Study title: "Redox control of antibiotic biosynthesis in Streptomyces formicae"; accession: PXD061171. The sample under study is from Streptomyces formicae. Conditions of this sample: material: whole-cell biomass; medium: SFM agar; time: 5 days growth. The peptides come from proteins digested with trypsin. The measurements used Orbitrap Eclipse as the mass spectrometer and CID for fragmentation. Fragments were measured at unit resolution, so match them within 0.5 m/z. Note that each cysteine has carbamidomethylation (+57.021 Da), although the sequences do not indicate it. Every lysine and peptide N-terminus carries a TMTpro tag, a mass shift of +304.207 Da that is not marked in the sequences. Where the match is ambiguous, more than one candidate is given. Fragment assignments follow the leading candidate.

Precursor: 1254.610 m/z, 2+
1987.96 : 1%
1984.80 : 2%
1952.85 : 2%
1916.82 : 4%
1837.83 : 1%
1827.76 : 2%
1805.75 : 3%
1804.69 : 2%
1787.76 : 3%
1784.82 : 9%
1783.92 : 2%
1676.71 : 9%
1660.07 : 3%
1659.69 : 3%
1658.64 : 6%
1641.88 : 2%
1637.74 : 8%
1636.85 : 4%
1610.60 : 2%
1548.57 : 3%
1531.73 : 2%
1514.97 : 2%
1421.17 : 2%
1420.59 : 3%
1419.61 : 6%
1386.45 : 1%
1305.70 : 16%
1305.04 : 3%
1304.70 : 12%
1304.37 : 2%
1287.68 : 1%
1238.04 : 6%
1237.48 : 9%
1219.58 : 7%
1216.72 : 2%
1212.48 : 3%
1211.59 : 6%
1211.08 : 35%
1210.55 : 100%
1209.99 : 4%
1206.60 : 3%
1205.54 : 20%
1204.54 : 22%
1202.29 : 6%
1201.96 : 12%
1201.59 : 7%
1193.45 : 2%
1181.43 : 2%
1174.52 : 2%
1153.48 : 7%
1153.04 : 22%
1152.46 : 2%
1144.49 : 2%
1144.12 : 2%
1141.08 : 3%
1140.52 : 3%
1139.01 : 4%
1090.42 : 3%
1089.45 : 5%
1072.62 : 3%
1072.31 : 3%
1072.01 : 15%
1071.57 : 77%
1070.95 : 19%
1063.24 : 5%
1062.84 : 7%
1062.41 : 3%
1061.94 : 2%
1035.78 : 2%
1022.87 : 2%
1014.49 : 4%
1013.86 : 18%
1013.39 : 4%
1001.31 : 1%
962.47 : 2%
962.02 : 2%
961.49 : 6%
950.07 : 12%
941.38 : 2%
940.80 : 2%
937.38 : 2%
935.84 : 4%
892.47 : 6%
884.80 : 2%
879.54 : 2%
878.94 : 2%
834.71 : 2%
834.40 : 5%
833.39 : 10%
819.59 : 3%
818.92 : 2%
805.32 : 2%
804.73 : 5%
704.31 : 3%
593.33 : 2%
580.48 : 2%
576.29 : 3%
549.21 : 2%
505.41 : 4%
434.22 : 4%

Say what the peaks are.
b1 (434.22) | b2 (505.41) | b3 (576.29) | b4 (704.31) | a5 (805.32) | b5 (833.39) | b5 iso1 (834.40) | b6 (961.49) | b12^2 (1013.86) | b13^2 (1070.95) | b7-18 (1071.57) | b7 (1089.45) | b7 iso1 (1090.42) | b14^2 (1153.04) | b8 (1204.54) | b8 iso1 (1205.54) | b15^2 (1210.55) | y8 (1304.70) | y9 (1419.61) | y9 iso1 (1420.59) | b9 (1636.85) | b10 (1783.92) | y12-17 (1787.76) | y12 (1804.69)

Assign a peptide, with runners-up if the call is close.
EAAQEQQDKFNQDYDA, confident

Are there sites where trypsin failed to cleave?
The count is 1, after K9.